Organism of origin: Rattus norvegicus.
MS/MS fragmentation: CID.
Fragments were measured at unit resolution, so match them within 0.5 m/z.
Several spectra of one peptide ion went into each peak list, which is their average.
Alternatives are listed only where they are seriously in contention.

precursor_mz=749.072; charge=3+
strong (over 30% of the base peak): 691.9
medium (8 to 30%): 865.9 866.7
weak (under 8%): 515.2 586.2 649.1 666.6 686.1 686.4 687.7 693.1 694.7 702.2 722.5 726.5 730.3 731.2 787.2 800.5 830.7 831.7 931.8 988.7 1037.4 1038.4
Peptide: GDPNMASAVAAIQTLLEFLKR - 90%
Modified residues: none; Formula: C99H165N27O30S; Calculated mass: 2244.1936 Da; Share of listed intensity explained: 78%; Bond coverage: 7 of 20; Source protein: Translation initiation factor eIF2B subunit alpha (Eif2b1, Q64270); Species: Rattus norvegicus; Order not fixed by the main ion series: G1-D2, A8-A10, A11-R21
Fragment ions: b5 515.2, y11^2 666.6, y19^3 691.9, y14^2 787.2, y15^2 830.7, y16^2 865.9, y17^2 931.8, y18^2 988.7, y19^2 1037.4